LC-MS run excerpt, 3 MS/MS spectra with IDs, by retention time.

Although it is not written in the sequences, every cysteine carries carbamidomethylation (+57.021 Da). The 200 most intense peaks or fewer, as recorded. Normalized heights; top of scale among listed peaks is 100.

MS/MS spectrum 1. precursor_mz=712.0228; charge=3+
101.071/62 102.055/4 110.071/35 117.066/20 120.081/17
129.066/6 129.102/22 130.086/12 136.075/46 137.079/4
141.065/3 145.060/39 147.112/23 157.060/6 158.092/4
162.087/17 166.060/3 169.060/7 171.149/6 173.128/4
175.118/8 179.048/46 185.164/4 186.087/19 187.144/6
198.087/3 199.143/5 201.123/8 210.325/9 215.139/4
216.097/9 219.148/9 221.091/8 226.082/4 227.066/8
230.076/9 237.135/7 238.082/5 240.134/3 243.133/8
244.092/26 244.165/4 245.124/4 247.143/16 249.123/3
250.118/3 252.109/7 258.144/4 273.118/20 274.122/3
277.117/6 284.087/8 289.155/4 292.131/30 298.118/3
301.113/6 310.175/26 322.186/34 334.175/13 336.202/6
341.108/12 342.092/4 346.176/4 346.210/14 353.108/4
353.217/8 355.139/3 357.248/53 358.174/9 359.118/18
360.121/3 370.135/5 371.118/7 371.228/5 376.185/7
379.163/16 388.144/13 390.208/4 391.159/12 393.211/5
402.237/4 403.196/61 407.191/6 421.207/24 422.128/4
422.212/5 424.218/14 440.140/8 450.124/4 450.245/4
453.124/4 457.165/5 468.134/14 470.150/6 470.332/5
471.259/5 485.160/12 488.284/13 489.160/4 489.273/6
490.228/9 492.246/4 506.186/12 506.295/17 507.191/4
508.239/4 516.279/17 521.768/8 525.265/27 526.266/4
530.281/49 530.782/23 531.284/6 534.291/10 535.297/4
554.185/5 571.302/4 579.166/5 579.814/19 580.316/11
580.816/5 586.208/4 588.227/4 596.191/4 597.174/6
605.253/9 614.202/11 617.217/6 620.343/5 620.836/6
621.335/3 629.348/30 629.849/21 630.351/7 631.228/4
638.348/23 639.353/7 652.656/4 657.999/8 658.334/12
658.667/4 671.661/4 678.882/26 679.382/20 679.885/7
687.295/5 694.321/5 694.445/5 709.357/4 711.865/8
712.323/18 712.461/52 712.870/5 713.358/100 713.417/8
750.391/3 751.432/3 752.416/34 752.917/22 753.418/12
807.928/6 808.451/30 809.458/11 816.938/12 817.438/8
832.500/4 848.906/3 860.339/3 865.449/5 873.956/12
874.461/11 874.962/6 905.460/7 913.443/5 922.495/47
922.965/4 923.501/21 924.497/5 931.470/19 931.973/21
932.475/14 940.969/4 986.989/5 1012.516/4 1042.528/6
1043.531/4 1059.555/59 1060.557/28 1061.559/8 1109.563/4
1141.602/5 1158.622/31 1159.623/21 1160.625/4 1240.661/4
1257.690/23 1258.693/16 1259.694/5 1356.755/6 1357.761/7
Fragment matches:
147.11,y1
310.18,y2
424.22,y3
525.27,y4
638.35,y5
751.43,y6
808.45,y7
922.50,y8
1059.56,y9
530.28,y9 2+
1158.62,y10
579.81,y10 2+
1257.69,y11
629.35,y11 2+
1356.76,y12
678.88,y12 2+
752.42,y13 2+
816.94,y14 2+
873.96,y15 2+
931.47,y16 2+
145.06,b2
273.12,b3
388.14,b4
631.23,b6
129.10,y1-H2O
130.09,y1-NH3
407.19,y3-NH3
508.24,y4-NH3
620.34,y5-H2O
1042.53,y9-NH3
521.77,y9-NH3 2+
1141.60,y10-NH3
571.30,y10-NH3 2+
1240.66,y11-NH3
620.84,y11-NH3 2+
807.93,y14-H2O 2+
865.45,y15-NH3 2+
922.97,y16-NH3 2+
986.99,y17-NH3 2+
370.14,b4-H2O
371.12,b4-NH3
485.16,b5-NH3
614.20,b6-NH3
860.34,b8-NH3
117.07,a2
245.12,a3
158.09,internal-GQ-CO
171.15,internal-VV-CO
186.09,internal-GQ
187.14,internal-IT-CO
198.09,internal-TN-H2O
199.14,internal-VV
215.14,internal-IT
216.10,internal-TN
219.15,internal-FV-CO
230.08,internal-DN
237.14,internal-VH
244.09,internal-QD
247.14,internal-FV
249.12,internal-EF-CO
252.11,internal-HN
277.12,internal-EF
301.11,internal-GQD
336.20,internal-VVH
341.11,internal-DNE-H2O
346.21,internal-FVV
358.17,internal-EFV-H2O
359.12,internal-DNE
376.19,internal-EFV
391.16,internal-NEF
422.21,internal-HNGI
450.25,internal-VVHN
490.23,internal-NEFV
492.25,internal-ITNY
506.19,internal-DNEF
101.07,Imm-Q
102.06,Imm-E
110.07,Imm-H
120.08,Imm-F
136.08,Imm-Y
137.08,Imm-Y isotope
274.12,b3 isotope
360.12,internal-DNE isotope
507.19,internal-DNEF isotope
526.27,y4 isotope
530.78,y9 2+ isotope
531.28,y9 2+ 2nd isotope
580.32,y10 2+ isotope
580.82,y10 2+ 2nd isotope
621.34,y11-NH3 2+ isotope
629.85,y11 2+ isotope
630.35,y11 2+ 2nd isotope
639.35,y5 isotope
679.38,y12 2+ isotope
679.89,y12 2+ 2nd isotope
752.92,y13 2+ isotope
753.42,y13 2+ 2nd isotope
809.46,y7 isotope
817.44,y14 2+ isotope
874.46,y15 2+ isotope
874.96,y15 2+ 2nd isotope
923.50,y8 isotope
924.50,y8 2nd isotope
931.97,y16 2+ isotope
932.48,y16 2+ 2nd isotope
1043.53,y9-NH3 isotope
1060.56,y9 isotope
1061.56,y9 2nd isotope
1159.62,y10 isotope
1160.63,y10 2nd isotope
1258.69,y11 isotope
1259.69,y11 2nd isotope
1357.76,y12 isotope
Sequence: SGQDNEFVVVHNGIITNYK - secure, 99%
Calculated mass: 2133.0491 Da
Measured neutral mass: 2133.047 Da

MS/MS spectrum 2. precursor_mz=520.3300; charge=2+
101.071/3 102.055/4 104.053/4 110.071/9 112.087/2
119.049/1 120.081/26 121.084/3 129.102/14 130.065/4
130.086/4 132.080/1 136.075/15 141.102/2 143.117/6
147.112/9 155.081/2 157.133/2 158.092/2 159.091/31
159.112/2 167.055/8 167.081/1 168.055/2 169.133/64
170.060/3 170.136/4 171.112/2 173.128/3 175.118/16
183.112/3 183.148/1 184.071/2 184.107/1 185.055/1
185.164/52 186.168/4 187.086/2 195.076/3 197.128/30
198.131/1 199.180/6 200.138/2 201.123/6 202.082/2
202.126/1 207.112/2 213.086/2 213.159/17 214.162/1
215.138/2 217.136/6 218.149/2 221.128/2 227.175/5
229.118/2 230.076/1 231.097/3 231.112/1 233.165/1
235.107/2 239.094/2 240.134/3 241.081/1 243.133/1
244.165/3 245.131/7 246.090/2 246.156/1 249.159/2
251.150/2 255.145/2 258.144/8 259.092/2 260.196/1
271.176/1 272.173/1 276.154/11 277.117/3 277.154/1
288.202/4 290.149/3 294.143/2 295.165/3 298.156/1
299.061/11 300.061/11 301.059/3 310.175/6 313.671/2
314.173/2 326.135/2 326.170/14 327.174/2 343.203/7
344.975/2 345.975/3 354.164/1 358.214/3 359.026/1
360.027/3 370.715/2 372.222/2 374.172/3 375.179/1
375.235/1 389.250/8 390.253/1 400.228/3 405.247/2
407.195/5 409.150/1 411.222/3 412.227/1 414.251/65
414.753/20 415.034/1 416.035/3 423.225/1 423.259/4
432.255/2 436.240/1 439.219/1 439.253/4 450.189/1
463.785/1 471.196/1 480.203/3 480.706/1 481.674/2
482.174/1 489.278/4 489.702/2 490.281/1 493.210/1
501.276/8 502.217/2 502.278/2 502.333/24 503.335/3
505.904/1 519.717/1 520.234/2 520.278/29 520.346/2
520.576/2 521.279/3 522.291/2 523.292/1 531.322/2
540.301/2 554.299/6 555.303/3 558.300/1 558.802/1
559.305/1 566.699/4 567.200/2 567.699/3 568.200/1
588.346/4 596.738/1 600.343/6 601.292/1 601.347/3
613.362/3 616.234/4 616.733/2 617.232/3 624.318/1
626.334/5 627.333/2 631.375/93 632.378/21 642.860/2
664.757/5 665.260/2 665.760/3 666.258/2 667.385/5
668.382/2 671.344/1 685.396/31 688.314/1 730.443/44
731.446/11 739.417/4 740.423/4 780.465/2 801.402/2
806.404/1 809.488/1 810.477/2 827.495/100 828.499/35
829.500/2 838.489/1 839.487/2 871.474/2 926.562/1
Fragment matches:
175.12,y1
288.20,y2
389.25,y3
502.33,y4
631.38,y5
730.44,y6
827.50,y7
414.25,y7 2+
926.56,y8
463.79,y8 2+
213.16,b2
158.09,y1-NH3
271.18,y2-NH3
372.22,y3-NH3
613.36,y5-H2O
809.49,y7-H2O
810.48,y7-NH3
405.25,y7-H2O 2+
185.16,a2
169.13,internal-VP-CO
197.13,internal-VP
201.12,internal-VE-CO
215.14,internal-IT
229.12,internal-VE
243.13,internal-EI
326.17,internal-PVE
439.25,internal-PVEI
540.30,internal-PVEIT
102.06,Imm-E
112.09,Imm-R-NH3
170.14,internal-VP-CO isotope
186.17,a2 isotope
198.13,internal-VP isotope
202.13,internal-VE-CO isotope
214.16,b2 isotope
327.17,internal-PVE isotope
390.25,y3 isotope
414.75,y7 2+ isotope
503.34,y4 isotope
632.38,y5 isotope
731.45,y6 isotope
828.50,y7 isotope
829.50,y7 2nd isotope
Sequence: IVPVEITIR - secure, 99%
Calculated mass: 1038.6437 Da
Measured neutral mass: 1038.645 Da
Probable second peptide in the scan: GLWPGVGTVR (2+, m/z 521.30): b2 171.11, y3 375.24, y4 432.26, y5 531.32, y6 588.35, y7 685.40, y8 871.47

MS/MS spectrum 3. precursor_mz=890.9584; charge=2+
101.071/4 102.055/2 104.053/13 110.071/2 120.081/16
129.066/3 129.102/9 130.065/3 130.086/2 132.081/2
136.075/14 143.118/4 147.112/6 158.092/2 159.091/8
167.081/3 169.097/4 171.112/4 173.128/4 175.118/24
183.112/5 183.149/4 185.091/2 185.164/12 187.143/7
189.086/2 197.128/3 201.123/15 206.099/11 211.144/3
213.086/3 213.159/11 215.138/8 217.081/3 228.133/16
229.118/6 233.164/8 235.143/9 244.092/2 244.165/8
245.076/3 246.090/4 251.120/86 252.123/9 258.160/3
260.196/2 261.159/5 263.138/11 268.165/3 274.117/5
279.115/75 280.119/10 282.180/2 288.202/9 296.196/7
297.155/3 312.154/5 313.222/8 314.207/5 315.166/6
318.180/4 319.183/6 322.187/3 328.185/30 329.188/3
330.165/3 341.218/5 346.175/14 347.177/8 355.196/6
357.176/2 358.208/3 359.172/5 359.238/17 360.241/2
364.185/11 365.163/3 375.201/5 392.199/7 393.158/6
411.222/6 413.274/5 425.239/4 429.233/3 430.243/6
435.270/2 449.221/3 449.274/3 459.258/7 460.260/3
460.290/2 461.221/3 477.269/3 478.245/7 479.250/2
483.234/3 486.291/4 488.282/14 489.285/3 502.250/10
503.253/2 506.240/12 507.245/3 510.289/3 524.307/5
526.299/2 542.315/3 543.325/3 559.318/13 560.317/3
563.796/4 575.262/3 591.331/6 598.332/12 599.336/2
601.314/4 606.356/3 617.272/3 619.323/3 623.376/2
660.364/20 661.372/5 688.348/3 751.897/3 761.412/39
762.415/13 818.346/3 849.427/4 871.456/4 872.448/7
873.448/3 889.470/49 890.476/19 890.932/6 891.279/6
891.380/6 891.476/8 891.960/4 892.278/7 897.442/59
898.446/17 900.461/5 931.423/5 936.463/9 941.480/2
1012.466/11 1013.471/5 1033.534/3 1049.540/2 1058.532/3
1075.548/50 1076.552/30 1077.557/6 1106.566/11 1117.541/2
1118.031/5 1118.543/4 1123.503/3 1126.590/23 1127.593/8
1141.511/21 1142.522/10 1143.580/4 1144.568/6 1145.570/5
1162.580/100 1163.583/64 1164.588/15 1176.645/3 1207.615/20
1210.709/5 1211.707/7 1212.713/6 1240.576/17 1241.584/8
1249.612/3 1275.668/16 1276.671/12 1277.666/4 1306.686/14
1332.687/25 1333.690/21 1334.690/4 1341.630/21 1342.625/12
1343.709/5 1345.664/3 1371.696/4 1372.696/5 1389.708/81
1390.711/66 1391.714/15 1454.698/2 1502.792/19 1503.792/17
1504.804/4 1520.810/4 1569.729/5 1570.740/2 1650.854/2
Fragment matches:
175.12,y1
288.20,y2
359.24,y3
488.28,y4
559.32,y5
660.36,y6
761.41,y7
1075.55,y9
1162.58,y10
1275.67,y11
1332.69,y12
1389.71,y13
1502.79,y14
751.90,y14 2+
279.12,b2
392.20,b3
449.22,b4
506.24,b5
619.32,b6
158.09,y1-NH3
871.46,y8-H2O
872.45,y8-NH3
1058.53,y9-NH3
1144.57,y10-H2O
1371.70,y13-H2O
601.31,b6-H2O
688.35,b7-H2O
251.12,a2
478.25,a5
591.33,a6
143.12,internal-IG-CO
171.11,internal-IG
173.13,internal-LS-CO
183.11,internal-LS-H2O
201.12,internal-LS
228.13,internal-IGG
233.16,internal-FI-CO
261.16,internal-FI
274.12,internal-SW
315.17,internal-GGLS
318.18,internal-FIG
341.22,internal-IGGL
375.20,internal-FIGG
101.07,Imm-Q
102.06,Imm-E
104.05,Imm-M
120.08,Imm-F
159.09,Imm-W
252.12,a2 isotope
280.12,b2 isotope
360.24,y3 isotope
479.25,a5 isotope
489.29,y4 isotope
507.25,b5 isotope
560.32,y5 isotope
661.37,y6 isotope
762.42,y7 isotope
873.45,y8-NH3 isotope
1076.55,y9 isotope
1077.56,y9 2nd isotope
1145.57,y10-H2O isotope
1163.58,y10 isotope
1164.59,y10 2nd isotope
1276.67,y11 isotope
1277.67,y11 2nd isotope
1333.69,y12 isotope
1334.69,y12 2nd isotope
1372.70,y13-H2O isotope
1390.71,y13 isotope
1391.71,y13 2nd isotope
1503.79,y14 isotope
1504.80,y14 2nd isotope
Sequence: MFIGGLSWQTTAEALR - secure, 99%
Calculated mass: 1779.8978 Da
Measured neutral mass: 1779.902 Da

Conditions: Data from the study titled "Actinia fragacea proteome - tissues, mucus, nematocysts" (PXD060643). The material is from Actinia fragacea. Sample conditions: material: nematocysts; extract: SDT buffer protein extract, trypsin digest. Digestion protease: trypsin. MS/MS acquired on Q Exactive HF.